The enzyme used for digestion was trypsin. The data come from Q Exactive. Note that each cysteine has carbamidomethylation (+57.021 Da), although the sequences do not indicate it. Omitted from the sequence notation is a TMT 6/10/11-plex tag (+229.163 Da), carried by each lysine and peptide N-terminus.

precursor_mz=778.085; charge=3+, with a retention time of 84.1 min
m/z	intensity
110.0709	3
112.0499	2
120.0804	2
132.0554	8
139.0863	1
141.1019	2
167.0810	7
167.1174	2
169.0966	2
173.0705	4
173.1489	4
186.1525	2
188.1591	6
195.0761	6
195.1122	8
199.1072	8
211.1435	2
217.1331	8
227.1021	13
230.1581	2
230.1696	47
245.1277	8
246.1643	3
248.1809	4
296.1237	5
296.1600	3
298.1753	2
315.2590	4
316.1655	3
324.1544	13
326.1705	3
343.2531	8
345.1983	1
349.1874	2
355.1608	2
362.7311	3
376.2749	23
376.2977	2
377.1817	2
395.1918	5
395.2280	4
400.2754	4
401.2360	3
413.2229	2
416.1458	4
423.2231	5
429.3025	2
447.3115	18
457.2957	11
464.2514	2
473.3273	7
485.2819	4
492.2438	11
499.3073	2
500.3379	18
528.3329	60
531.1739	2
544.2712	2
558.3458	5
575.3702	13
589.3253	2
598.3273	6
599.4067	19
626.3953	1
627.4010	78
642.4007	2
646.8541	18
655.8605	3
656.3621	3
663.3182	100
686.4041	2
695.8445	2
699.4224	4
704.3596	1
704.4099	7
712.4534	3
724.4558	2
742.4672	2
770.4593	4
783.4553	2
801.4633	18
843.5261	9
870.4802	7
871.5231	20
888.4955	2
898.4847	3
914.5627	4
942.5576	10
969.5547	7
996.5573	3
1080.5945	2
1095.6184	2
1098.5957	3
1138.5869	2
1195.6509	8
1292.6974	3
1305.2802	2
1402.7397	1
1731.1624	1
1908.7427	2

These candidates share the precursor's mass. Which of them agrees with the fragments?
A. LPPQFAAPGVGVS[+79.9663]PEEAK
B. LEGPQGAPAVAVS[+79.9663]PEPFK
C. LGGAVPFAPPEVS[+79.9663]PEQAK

LGGAVPFAPPEVS[+79.9663]PEQAK, listed as C.

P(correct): 0.99
Ion assignments:
* 120.0804 = imm F
* 141.1019 = int AP-CO
* 167.1174 = int PP-CO
* 169.0966 = int AP
* 195.1122 = int PP
* 199.1072 = int PE-CO
* 217.1331 = int PF-CO
* 227.1021 = int PE
* 230.1696 = tag ion
* 245.1277 = int PF
* 315.2590 = a1
* 316.1655 = int PFA
* 324.1544 = int PPE
* 326.1705 = int PEV
* 343.2531 = b1
* 355.1608 = int PEQ
* 376.2749 = y1
* 395.1918 = int APPE
* 400.2754 = b2
* 401.2360 = y5²⁺
* 423.2231 = int PPEV
* 429.3025 = a3
* 447.3115 = y2
* 457.2957 = b3
* 485.2819 = y7-H3PO4²⁺
* 500.3379 = a4
* 528.3329 = b4
* 558.3458 = y3-NH3
* 575.3702 = y3
* 598.3273 = y9-H3PO4²⁺
* 599.4067 = a5
* 627.4010 = b5
* 646.8541 = y10-H3PO4²⁺
* 686.4041 = y4-H2O
* 695.8445 = y10²⁺
* 704.4099 = y4
* 724.4558 = b6
* 783.4553 = y5-H2O
* 801.4633 = y5
* 843.5261 = a7
* 870.4802 = y6-H3PO4
* 871.5231 = b7
* 914.5627 = a8
* 942.5576 = b8
* 969.5547 = y7-H3PO4
* 1098.5957 = y8-H3PO4
* 1195.6509 = y9-H3PO4
* 1292.6974 = y10-H3PO4